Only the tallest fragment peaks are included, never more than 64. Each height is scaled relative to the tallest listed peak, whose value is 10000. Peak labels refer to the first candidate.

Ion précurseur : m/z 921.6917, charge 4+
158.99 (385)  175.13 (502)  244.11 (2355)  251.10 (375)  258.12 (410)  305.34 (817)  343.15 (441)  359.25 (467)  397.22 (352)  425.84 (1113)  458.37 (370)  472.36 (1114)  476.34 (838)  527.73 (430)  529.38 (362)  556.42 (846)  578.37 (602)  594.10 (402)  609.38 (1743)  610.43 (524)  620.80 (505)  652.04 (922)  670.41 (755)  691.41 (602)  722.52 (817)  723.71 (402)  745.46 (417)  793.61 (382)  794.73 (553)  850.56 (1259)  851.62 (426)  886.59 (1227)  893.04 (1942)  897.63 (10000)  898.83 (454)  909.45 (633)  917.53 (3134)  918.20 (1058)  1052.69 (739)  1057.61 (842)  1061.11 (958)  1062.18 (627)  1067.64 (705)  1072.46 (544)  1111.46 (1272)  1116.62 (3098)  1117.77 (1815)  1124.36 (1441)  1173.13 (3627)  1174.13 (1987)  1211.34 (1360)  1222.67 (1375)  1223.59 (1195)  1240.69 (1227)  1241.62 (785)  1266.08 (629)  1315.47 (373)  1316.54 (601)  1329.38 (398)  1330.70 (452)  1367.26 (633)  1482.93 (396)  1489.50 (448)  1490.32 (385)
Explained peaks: 175.13 -> y1, 359.25 -> y3, 472.36 -> y4, 609.38 -> y5, 305.34 -> y5++, 722.52 -> y6, 793.61 -> y7, 397.22 -> y7++, 850.56 -> y8, 425.84 -> y8++, 527.73 -> y10++, 1111.46 -> y11, 556.42 -> y11++, 1240.69 -> y12, 620.80 -> y12++, 670.41 -> y13++, 1329.38 -> y24++, 886.59 -> y24+++, 258.12 -> b2, 578.37 -> b10++, 652.04 -> b11++, 1116.62 -> b19++, 1173.13 -> b20++, 1367.26 -> b24++, 1057.61 -> b10-H3PO4, 529.38 -> b10-H3PO4++, 745.46 -> b14-H3PO4++, 1067.64 -> b19-H3PO4++, 1124.36 -> b20-H3PO4++, 1489.50 -> b28-H3PO4++, 476.34 -> b4 or y9++, 1222.67 -> b21++ or y12-H2O, 897.63 -> p-H3PO4++++, 917.53 -> p-H2O++++, 610.43 -> y5 13C, 723.71 -> y6 13C, 851.62 -> y8 13C, 1241.62 -> y12 13C
Putative IDs:
- RTSMGGT(ph)QQQFVEGVRMEEIVEGCTGALHILAR (toss-up, 45%)
- RTS(ph)MGGTQQQFVEGVRMEEIVEGCTGALHILAR (long shot, 15%)
Too few site-determining ions to place the modification firmly.
Precursor neutral mass: 3682.738 Da

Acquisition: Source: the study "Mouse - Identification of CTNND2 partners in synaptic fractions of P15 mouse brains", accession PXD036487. Taxonomy: Mus musculus. Experimental condition: strain: Swiss; material: brain synaptic membrane fraction; time: postnatal day 15. Protease used: trypsin. The fragmentation method was HCD, and the measurements were made on Orbitrap Fusion. Low-resolution MS/MS; allow 0.5 m/z on fragment masses.